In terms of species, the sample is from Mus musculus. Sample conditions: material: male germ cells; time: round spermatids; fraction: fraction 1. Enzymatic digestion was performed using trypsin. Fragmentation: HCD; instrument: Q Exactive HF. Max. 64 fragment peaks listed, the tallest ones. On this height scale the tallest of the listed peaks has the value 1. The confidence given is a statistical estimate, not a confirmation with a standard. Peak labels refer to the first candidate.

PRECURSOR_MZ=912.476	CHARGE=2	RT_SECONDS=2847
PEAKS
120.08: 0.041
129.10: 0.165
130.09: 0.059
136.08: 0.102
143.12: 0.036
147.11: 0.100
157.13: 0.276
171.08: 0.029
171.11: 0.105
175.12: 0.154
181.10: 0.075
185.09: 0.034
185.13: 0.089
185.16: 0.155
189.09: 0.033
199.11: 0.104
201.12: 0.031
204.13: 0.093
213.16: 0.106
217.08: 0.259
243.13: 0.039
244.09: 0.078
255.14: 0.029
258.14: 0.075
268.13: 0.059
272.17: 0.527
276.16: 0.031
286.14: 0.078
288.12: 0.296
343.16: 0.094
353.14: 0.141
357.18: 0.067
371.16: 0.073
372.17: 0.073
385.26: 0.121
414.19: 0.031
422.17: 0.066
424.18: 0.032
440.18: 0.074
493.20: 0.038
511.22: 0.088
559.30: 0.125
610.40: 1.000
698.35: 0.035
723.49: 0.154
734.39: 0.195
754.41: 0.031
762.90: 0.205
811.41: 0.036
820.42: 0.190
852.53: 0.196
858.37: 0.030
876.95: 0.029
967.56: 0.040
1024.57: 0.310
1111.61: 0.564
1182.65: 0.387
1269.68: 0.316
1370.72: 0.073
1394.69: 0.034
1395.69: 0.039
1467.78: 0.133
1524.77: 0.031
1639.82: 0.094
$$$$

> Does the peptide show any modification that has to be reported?
Yes, specifically deamidation on N3.

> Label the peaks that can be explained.
157.13 a2; 171.08 int(TS-H2O); 171.11 int(PT-CO); 175.12 y1; 181.10 int(PT-H2O); 185.13 b2; 189.09 int(TS); 199.11 int(PT); 243.13 int(EI); 255.14 y2-NH3; 272.17 y2; 286.14 int(IN(+0.98)G); 343.16 int(GPTS); 357.18 b4; 371.16 int(N(+0.98)GPT); 385.26 y3; 610.40 y5; 723.49 y6; 734.39 y14++; 762.90 y15++; 811.41 y16-H2O++; 820.42 y16++; 852.53 y7; 876.95 y17++; 967.56 y8; 1024.57 y9; 1111.61 y10; 1182.65 y11; 1269.68 y12; 1370.72 y13; 1467.78 y14; 1639.82 y16

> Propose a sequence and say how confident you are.
AIN(+0.98)GPTSASGDEIPKLPR
ID confidence: secure